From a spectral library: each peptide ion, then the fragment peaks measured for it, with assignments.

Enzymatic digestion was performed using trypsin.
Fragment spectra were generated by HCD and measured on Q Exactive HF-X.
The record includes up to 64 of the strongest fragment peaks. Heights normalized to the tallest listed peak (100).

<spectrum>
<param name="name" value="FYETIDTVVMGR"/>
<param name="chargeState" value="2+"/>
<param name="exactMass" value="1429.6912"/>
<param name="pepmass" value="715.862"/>
<ms2>
  <pt peak_mz="101.073" h="8"/>
  <pt peak_mz="102.057" h="7" annotation="immonium E"/>
  <pt peak_mz="104.055" h="29" annotation="immonium M"/>
  <pt peak_mz="120.083" h="62" annotation="immonium F"/>
  <pt peak_mz="129.104" h="8"/>
  <pt peak_mz="131.120" h="9"/>
  <pt peak_mz="136.078" h="50" annotation="immonium Y"/>
  <pt peak_mz="147.115" h="8"/>
  <pt peak_mz="175.121" h="17" annotation="y1"/>
  <pt peak_mz="183.152" h="7"/>
  <pt peak_mz="187.110" h="38"/>
  <pt peak_mz="200.105" h="6"/>
  <pt peak_mz="215.106" h="51"/>
  <pt peak_mz="232.144" h="10" annotation="y2"/>
  <pt peak_mz="242.153" h="32"/>
  <pt peak_mz="244.169" h="24"/>
  <pt peak_mz="283.148" h="100" annotation="a2"/>
  <pt peak_mz="293.117" h="9" annotation="internal YE"/>
  <pt peak_mz="299.173" h="6"/>
  <pt peak_mz="299.210" h="14"/>
  <pt peak_mz="311.143" h="39" annotation="b2"/>
  <pt peak_mz="313.191" h="12"/>
  <pt peak_mz="328.192" h="15"/>
  <pt peak_mz="341.185" h="6"/>
  <pt peak_mz="358.214" h="19"/>
  <pt peak_mz="363.185" h="12" annotation="y3"/>
  <pt peak_mz="387.275" h="8"/>
  <pt peak_mz="424.200" h="6"/>
  <pt peak_mz="440.183" h="10" annotation="b3"/>
  <pt peak_mz="456.253" h="6"/>
  <pt peak_mz="462.257" h="18" annotation="y4"/>
  <pt peak_mz="521.252" h="6"/>
  <pt peak_mz="523.223" h="12" annotation="b4-H2O"/>
  <pt peak_mz="527.290" h="14"/>
  <pt peak_mz="537.286" h="9"/>
  <pt peak_mz="541.239" h="7" annotation="b4"/>
  <pt peak_mz="542.793" h="10"/>
  <pt peak_mz="544.316" h="13"/>
  <pt peak_mz="561.332" h="9"/>
  <pt peak_mz="597.417" h="60"/>
  <pt peak_mz="651.325" h="6"/>
  <pt peak_mz="662.375" h="29" annotation="y6"/>
  <pt peak_mz="675.360" h="12"/>
  <pt peak_mz="728.462" h="8"/>
  <pt peak_mz="777.403" h="57" annotation="y7"/>
  <pt peak_mz="785.484" h="35"/>
  <pt peak_mz="786.467" h="12"/>
  <pt peak_mz="798.399" h="7"/>
  <pt peak_mz="803.420" h="15"/>
  <pt peak_mz="804.420" h="19"/>
  <pt peak_mz="805.411" h="7"/>
  <pt peak_mz="886.533" h="18"/>
  <pt peak_mz="890.488" h="28" annotation="y8"/>
  <pt peak_mz="902.490" h="12"/>
  <pt peak_mz="903.491" h="23"/>
  <pt peak_mz="927.439" h="7"/>
  <pt peak_mz="937.546" h="10"/>
  <pt peak_mz="973.550" h="39"/>
  <pt peak_mz="974.537" h="41"/>
  <pt peak_mz="991.538" h="46" annotation="y9"/>
  <pt peak_mz="1041.489" h="23"/>
  <pt peak_mz="1085.566" h="7"/>
  <pt peak_mz="1102.582" h="25" annotation="y10-H2O"/>
  <pt peak_mz="1120.581" h="48" annotation="y10"/>
</ms2>
</spectrum>
P(correct): 0.99

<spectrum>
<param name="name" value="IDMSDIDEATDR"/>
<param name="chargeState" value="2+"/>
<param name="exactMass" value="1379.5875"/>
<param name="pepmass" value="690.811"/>
<ms2>
  <pt peak_mz="104.055" h="13" annotation="immonium M"/>
  <pt peak_mz="140.073" h="4"/>
  <pt peak_mz="147.115" h="3"/>
  <pt peak_mz="168.068" h="3"/>
  <pt peak_mz="173.131" h="6"/>
  <pt peak_mz="175.122" h="11" annotation="y1"/>
  <pt peak_mz="183.116" h="4"/>
  <pt peak_mz="185.095" h="3"/>
  <pt peak_mz="201.126" h="10" annotation="a2"/>
  <pt peak_mz="203.106" h="24"/>
  <pt peak_mz="207.116" h="10"/>
  <pt peak_mz="219.083" h="5"/>
  <pt peak_mz="229.122" h="17" annotation="b2"/>
  <pt peak_mz="231.101" h="30"/>
  <pt peak_mz="233.098" h="3"/>
  <pt peak_mz="235.115" h="3"/>
  <pt peak_mz="243.113" h="3"/>
  <pt peak_mz="261.095" h="6"/>
  <pt peak_mz="263.090" h="4"/>
  <pt peak_mz="288.124" h="3" annotation="internal ATD"/>
  <pt peak_mz="314.139" h="34"/>
  <pt peak_mz="315.138" h="6"/>
  <pt peak_mz="332.150" h="21"/>
  <pt peak_mz="334.111" h="5" annotation="internal DMS"/>
  <pt peak_mz="385.213" h="7"/>
  <pt peak_mz="387.277" h="9"/>
  <pt peak_mz="411.193" h="8"/>
  <pt peak_mz="413.210" h="9"/>
  <pt peak_mz="445.286" h="4"/>
  <pt peak_mz="462.237" h="5" annotation="y4"/>
  <pt peak_mz="463.255" h="3"/>
  <pt peak_mz="540.237" h="3"/>
  <pt peak_mz="547.598" h="7"/>
  <pt peak_mz="547.931" h="6"/>
  <pt peak_mz="560.313" h="3"/>
  <pt peak_mz="562.223" h="3" annotation="b5"/>
  <pt peak_mz="591.281" h="8" annotation="y5"/>
  <pt peak_mz="627.759" h="3"/>
  <pt peak_mz="649.379" h="9"/>
  <pt peak_mz="672.379" h="4"/>
  <pt peak_mz="673.366" h="9"/>
  <pt peak_mz="706.310" h="16" annotation="y6"/>
  <pt peak_mz="746.397" h="3"/>
  <pt peak_mz="764.401" h="3"/>
  <pt peak_mz="772.366" h="19"/>
  <pt peak_mz="811.887" h="5"/>
  <pt peak_mz="817.432" h="4"/>
  <pt peak_mz="819.395" h="10" annotation="y7"/>
  <pt peak_mz="820.893" h="100"/>
  <pt peak_mz="835.443" h="6"/>
  <pt peak_mz="904.466" h="7"/>
  <pt peak_mz="934.425" h="10" annotation="y8"/>
  <pt peak_mz="953.470" h="4"/>
  <pt peak_mz="964.487" h="5"/>
  <pt peak_mz="992.409" h="4"/>
  <pt peak_mz="1004.521" h="3"/>
  <pt peak_mz="1005.525" h="4"/>
  <pt peak_mz="1006.528" h="4"/>
  <pt peak_mz="1021.457" h="17" annotation="y9"/>
  <pt peak_mz="1101.548" h="5"/>
  <pt peak_mz="1152.502" h="10" annotation="y10"/>
  <pt peak_mz="1230.596" h="3"/>
  <pt peak_mz="1254.515" h="3"/>
  <pt peak_mz="1267.530" h="10" annotation="y11"/>
</ms2>
</spectrum>
P(correct): 0.99

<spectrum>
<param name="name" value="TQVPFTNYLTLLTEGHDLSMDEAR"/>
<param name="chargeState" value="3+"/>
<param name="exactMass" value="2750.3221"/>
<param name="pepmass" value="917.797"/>
<ms2>
  <pt peak_mz="119.083" h="11"/>
  <pt peak_mz="120.083" h="7" annotation="immonium F"/>
  <pt peak_mz="129.104" h="2"/>
  <pt peak_mz="147.115" h="3"/>
  <pt peak_mz="171.115" h="4"/>
  <pt peak_mz="175.121" h="4" annotation="y1"/>
  <pt peak_mz="185.168" h="6"/>
  <pt peak_mz="195.079" h="9"/>
  <pt peak_mz="202.122" h="3" annotation="a2"/>
  <pt peak_mz="213.163" h="10"/>
  <pt peak_mz="216.892" h="3"/>
  <pt peak_mz="217.137" h="4" annotation="internal PF-CO"/>
  <pt peak_mz="230.117" h="100" annotation="b2"/>
  <pt peak_mz="233.168" h="5"/>
  <pt peak_mz="242.153" h="3"/>
  <pt peak_mz="245.132" h="3" annotation="internal PF"/>
  <pt peak_mz="246.160" h="4" annotation="y2"/>
  <pt peak_mz="261.164" h="4"/>
  <pt peak_mz="300.937" h="5"/>
  <pt peak_mz="329.187" h="20" annotation="b3"/>
  <pt peak_mz="360.233" h="16"/>
  <pt peak_mz="367.203" h="3"/>
  <pt peak_mz="375.205" h="4" annotation="y3"/>
  <pt peak_mz="442.232" h="3"/>
  <pt peak_mz="473.320" h="6"/>
  <pt peak_mz="543.339" h="3"/>
  <pt peak_mz="623.290" h="5" annotation="internal PFTNY"/>
  <pt peak_mz="783.386" h="14"/>
  <pt peak_mz="802.390" h="4"/>
  <pt peak_mz="808.400" h="10" annotation="y21+++"/>
  <pt peak_mz="821.393" h="3" annotation="y7"/>
  <pt peak_mz="841.762" h="5"/>
  <pt peak_mz="842.085" h="2"/>
  <pt peak_mz="844.408" h="3" annotation="y15++"/>
  <pt peak_mz="901.452" h="3"/>
  <pt peak_mz="932.496" h="3"/>
  <pt peak_mz="936.421" h="3" annotation="y8"/>
  <pt peak_mz="937.501" h="3"/>
  <pt peak_mz="1039.513" h="2" annotation="y18++"/>
  <pt peak_mz="1065.541" h="4"/>
  <pt peak_mz="1073.488" h="2" annotation="y9"/>
  <pt peak_mz="1090.034" h="6" annotation="y19++"/>
  <pt peak_mz="1107.502" h="3"/>
  <pt peak_mz="1130.510" h="6" annotation="y10"/>
  <pt peak_mz="1135.495" h="6"/>
  <pt peak_mz="1163.571" h="3" annotation="y20++"/>
  <pt peak_mz="1164.062" h="4" annotation="y20++ M+1"/>
  <pt peak_mz="1164.592" h="3"/>
  <pt peak_mz="1203.082" h="3" annotation="y21-H2O++"/>
  <pt peak_mz="1206.583" h="3"/>
  <pt peak_mz="1212.105" h="28" annotation="y21++"/>
  <pt peak_mz="1250.536" h="10"/>
  <pt peak_mz="1259.543" h="3" annotation="y11"/>
  <pt peak_mz="1261.611" h="6" annotation="y22++"/>
  <pt peak_mz="1262.135" h="6"/>
  <pt peak_mz="1280.681" h="5"/>
  <pt peak_mz="1360.586" h="8" annotation="y12"/>
  <pt peak_mz="1363.629" h="11"/>
  <pt peak_mz="1473.694" h="6" annotation="y13"/>
  <pt peak_mz="1474.676" h="4"/>
  <pt peak_mz="1565.783" h="4"/>
  <pt peak_mz="1586.775" h="4" annotation="y14"/>
  <pt peak_mz="1623.769" h="3"/>
  <pt peak_mz="1687.806" h="5" annotation="y15"/>
</ms2>
</spectrum>
P(correct): 0.99